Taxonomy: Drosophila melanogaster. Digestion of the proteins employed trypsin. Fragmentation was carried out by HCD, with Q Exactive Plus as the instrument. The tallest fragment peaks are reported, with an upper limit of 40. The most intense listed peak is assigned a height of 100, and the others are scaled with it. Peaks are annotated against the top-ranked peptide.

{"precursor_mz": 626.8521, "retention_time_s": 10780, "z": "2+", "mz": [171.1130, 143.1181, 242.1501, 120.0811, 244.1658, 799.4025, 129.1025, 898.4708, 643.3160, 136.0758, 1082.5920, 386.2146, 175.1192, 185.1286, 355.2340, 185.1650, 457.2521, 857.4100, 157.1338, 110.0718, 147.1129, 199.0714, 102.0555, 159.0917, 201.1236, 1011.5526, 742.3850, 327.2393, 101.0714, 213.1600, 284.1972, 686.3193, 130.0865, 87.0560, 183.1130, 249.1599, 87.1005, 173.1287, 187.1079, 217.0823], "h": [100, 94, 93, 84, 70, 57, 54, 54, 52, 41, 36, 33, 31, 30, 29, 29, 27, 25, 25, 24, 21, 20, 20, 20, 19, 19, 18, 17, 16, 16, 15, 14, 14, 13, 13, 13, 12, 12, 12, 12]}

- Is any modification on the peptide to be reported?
  Yes. Modification entry: N-ethylmaleimide on C8.

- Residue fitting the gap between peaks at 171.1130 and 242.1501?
  The separation is 71.0371, consistent with alanine (A) at residue mass 71.0371.

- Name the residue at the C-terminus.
  K, lysine.

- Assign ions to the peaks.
  y1 +K at 147.1129 | y2 +P at 244.1658 | y5 +DC[+125.0477]V at 686.3193 | y6 +L at 799.4025 | y7 +V at 898.4708 | y8 +L at 1011.5526 | y9 +A at 1082.5920 | b2 +AV at 171.1130 | b3 +A at 242.1501 | b4 +L at 355.2340 | y1-H2O at 129.1025 | y1-NH3 at 130.0865 | a2 at 143.1181 | a4 at 327.2393 | int. AL-CO at 157.1338 | int. AL at 185.1286 | int. LV-CO at 185.1650 | int. LV at 213.1600 | int. VAL at 284.1972

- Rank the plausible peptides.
  AVALVLDC[+125.0477]VPK (99%)